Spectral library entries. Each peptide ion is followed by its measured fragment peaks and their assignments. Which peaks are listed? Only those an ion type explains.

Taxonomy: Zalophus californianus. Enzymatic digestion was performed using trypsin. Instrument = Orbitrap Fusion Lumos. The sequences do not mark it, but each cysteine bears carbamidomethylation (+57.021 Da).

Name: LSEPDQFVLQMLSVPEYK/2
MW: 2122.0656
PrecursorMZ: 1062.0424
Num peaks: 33
183.113 5 b2-18
199.108 3 EP-28 internal
201.123 3 b2
213.087 11 PD internal
227.103 12 EP internal
242.150 3 LQ internal
244.093 4 DQ internal
247.144 3 FV internal
292.166 3 y2-18
310.177 28 y2
312.156 4 b3-18
341.146 25 PDQ internal
373.194 4 LQM internal
390.166 11 PEY internal
421.211 3 y3-18
439.219 4 y3
460.220 8 QMLS internal
488.215 13 PDQF internal
536.273 100 y4
587.284 12 PDQFV internal
635.341 8 y5
652.298 4 b6-18
700.367 6 PDQFVL internal
722.372 10 y6
817.381 3 b7
835.458 11 y7
916.438 3 b8
966.499 11 y8
1077.540 4 y9-17
1094.562 10 y9
1207.643 20 y10
1306.706 9 y11
1453.789 5 y12
Confidence in the match: 0.99